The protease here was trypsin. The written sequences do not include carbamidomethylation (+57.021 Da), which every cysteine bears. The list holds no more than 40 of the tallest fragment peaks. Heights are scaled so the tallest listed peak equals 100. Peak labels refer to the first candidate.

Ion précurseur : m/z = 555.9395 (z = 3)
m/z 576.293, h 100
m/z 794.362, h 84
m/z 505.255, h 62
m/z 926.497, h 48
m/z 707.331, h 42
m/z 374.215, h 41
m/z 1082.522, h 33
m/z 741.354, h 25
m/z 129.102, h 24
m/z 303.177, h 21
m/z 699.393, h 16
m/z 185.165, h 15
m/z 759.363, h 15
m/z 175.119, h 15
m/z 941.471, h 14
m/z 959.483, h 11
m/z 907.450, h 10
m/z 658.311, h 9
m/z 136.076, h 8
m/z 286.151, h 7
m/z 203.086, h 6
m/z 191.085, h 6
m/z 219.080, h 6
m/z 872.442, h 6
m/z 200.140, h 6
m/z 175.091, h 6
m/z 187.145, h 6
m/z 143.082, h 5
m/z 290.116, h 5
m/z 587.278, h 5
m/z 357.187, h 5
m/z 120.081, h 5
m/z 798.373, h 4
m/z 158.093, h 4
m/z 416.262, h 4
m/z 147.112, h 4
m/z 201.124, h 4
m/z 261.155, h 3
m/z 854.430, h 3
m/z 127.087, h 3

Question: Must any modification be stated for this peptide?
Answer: None to report.

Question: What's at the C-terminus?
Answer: It is arginine (R).

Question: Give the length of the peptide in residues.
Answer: 18 amino acid residues.

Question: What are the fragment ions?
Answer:
158.093  y1-NH3
175.091  internal-MA-CO
175.119  y1
191.085  internal-SM-CO
200.140  b2
201.124  internal-LS
203.086  internal-MA
219.080  internal-SM
286.151  y3-NH3
290.116  internal-SMA
303.177  y3
357.187  y4-NH3
374.215  y4
505.255  y5
576.293  y6
587.278  b7
658.311  b8
707.331  y7
741.354  b9-H2O
759.363  b9
794.362  y8
854.430  b10-H2O
872.442  b10
907.450  y9
941.471  b11-H2O
959.483  b11

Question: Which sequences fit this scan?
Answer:
1. AKDGAGSATLSMAMAGAR | almost certain, 98%

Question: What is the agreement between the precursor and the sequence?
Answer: m/z (calc) = 555.9398; error = -0.5 ppm.

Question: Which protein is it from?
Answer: Malate dehydrogenase (SMACR_08400, A0A8S8ZBS2), residues 232 to 249.

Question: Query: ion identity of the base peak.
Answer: Identity of m/z 576.293: y6 - the last 6 residues (AMAGAR), charge 1+.